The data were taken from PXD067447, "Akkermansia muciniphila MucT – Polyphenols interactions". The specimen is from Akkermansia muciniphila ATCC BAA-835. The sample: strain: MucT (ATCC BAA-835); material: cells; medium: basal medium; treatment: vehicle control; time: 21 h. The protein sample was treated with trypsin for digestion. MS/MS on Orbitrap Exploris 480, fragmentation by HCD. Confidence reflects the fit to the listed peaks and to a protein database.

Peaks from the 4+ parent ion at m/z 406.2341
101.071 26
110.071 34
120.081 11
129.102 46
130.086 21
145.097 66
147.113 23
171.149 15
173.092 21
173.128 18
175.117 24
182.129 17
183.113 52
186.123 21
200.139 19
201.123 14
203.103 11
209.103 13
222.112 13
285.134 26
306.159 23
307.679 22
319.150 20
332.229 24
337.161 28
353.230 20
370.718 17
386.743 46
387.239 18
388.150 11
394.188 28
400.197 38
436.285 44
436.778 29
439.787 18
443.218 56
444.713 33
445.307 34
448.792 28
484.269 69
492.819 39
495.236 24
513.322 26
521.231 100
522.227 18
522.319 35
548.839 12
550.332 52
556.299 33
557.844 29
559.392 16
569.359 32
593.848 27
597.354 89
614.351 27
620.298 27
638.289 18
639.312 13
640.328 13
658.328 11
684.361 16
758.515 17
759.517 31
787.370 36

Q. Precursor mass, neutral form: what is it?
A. That works out to 1620.907 Da: (m/z − 1.00728) × 4.

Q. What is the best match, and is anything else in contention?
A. HAQVSDLVIERAKR (confident, 99%)

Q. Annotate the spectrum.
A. 175.117 y_1, 386.743 y_6^2, 492.819 y_8^2, 550.332 y_9^2, 593.848 y_10^2, 209.103 b_2, 337.161 b_3, 638.289 b_6, 513.322 y_4-17, 319.150 b_3-18, 101.071 Q immonium, 110.071 H immonium
Probably co-isolated: QVTTCQLHMR (3+, m/z 406.20): 306.159 y_2, 443.218 y_3, 556.299 y_4, 684.361 y_5, 787.370 y_6